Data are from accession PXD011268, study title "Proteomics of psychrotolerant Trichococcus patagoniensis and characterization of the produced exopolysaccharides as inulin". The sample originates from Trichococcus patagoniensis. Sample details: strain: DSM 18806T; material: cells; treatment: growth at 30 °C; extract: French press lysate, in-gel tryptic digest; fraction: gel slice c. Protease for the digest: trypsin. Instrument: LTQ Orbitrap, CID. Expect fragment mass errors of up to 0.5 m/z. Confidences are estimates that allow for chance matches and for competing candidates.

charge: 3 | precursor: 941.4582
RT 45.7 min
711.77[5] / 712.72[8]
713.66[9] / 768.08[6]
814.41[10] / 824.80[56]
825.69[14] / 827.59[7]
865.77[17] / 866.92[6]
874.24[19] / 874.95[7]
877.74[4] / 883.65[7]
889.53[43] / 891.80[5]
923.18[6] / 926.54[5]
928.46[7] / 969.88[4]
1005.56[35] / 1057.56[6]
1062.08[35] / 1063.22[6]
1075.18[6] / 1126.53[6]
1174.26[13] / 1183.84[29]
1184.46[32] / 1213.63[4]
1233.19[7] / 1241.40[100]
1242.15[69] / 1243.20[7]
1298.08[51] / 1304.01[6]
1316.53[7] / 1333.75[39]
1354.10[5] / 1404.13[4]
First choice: GVAIDDELDFVNLQDDGFGQIKEER
Probability: 0.99
Elemental formula: C122H188N32O45; Theoretical neutral mass: 2821.3406 Da; Mass error: +4.3 ppm; Share of listed intensity explained: 64%; Cleavages seen: 12 of 24; Taxon: Trichococcus patagoniensis; Residues the ladder does not order: G1-V2, L13-Q20, I21-R25
Fragment ions:
mz,ion
768.08,y13²⁺
824.80,y14²⁺
865.77,y22³⁺ or y15-H2O²⁺
874.24,y15²⁺
889.53,y23³⁺
928.46,b9
1005.56,y17²⁺
1057.56,b10-H2O
1062.08,y18²⁺
1075.18,b20²⁺
1126.53,y19²⁺
1184.46,y20²⁺
1241.40,y21²⁺
1298.08,y22²⁺
1333.75,y23²⁺